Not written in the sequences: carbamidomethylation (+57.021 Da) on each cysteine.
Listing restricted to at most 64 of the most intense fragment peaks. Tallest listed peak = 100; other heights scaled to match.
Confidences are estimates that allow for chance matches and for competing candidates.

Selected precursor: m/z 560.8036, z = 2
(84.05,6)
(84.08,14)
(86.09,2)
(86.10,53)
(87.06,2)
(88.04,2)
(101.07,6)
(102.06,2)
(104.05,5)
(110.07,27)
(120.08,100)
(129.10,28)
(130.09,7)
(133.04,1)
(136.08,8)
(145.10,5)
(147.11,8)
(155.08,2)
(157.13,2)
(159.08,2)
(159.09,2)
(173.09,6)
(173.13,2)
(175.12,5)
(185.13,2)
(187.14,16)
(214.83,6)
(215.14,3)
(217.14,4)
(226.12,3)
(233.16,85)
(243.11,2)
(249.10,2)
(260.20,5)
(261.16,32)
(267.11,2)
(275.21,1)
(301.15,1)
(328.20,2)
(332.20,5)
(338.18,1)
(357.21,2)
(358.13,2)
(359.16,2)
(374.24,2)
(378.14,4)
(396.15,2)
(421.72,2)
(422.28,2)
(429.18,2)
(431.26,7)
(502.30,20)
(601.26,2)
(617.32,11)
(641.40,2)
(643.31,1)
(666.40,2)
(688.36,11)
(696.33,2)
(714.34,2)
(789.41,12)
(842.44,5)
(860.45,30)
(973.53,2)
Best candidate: FLATADAGNIK
P(correct): 99%
Mods: none; Precursor mass error: +0.2 ppm; Matched intensity: 78%; Bond coverage: 10 of 10; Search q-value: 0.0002; Precursor neutral mass: 1119.593 Da
Annotation:
- imm(K-NH3), 84.08
- imm(L/I), 86.10
- imm(N), 87.06
- imm(D), 88.04
- imm(F), 120.08
- y1-H2O, 129.10
- y1-NH3, 130.09
- int AT-CO, 145.10
- y1, 147.11
- int AT-H2O, 155.08
- int LA-CO, 157.13
- int AT, 173.09
- int LA, 185.13
- a2, 233.16
- int AGN, 243.11
- y2, 260.20
- b2, 261.16
- b3, 332.20
- y3-NH3, 357.21
- int DAGN, 358.13
- int ATAD, 359.16
- y3, 374.24
- y9-H2O++, 421.72
- y4, 431.26
- y5, 502.30
- y6, 617.32
- y7, 688.36
- y8, 789.41
- y9-H2O, 842.44
- y9, 860.45
- y10, 973.53

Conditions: Sample from Dreissena polymorpha. Proteins were digested with trypsin. The data come from Q Exactive HF.